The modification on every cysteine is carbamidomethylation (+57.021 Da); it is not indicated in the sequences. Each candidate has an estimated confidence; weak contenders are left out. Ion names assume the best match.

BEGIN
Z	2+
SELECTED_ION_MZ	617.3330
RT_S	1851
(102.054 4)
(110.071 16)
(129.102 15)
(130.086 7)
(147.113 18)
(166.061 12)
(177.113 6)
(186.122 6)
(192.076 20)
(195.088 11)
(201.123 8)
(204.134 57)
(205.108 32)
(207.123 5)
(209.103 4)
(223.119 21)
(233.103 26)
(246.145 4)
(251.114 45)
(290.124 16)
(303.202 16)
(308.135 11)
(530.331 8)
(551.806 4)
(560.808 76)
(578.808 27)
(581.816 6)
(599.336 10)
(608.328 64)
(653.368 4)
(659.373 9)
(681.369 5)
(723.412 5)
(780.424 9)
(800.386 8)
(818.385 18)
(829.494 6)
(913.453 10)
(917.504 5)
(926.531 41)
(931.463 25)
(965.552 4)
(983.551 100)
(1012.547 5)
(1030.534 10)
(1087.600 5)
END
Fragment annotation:
mz,ion
147.113,y1
204.134,y2
303.202,y3
530.331,y6
659.373,y7
926.531,y10
983.551,y11
560.808,y12^2
251.114,b2
308.135,b3
818.385,b9
931.463,b10
1030.534,b11
129.102,y1-H2O
130.086,y1-NH3
186.122,y2-H2O
551.806,y12-H2O^2
233.103,b2-H2O
290.124,b3-H2O
913.453,b10-H2O
223.119,a2
608.328,precursor-H2O^2
195.088,int(HG)
102.054,imm E
110.071,imm H
Interpretation: [Acetyl]-AHGPGLEGGLVGK
How sure: 99%
Modified residues: acetylation on the N-terminus
Calculated monoisotopic mass: 1232.6513 Da
Intensity explained: 77%
Species: Homo sapiens
Neutral mass: 1232.651 Da
Order taken from the database: P4-L6

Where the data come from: The sample material stems from Homo sapiens. Digestion protease: trypsin. The technique used to fragment the peptides was HCD.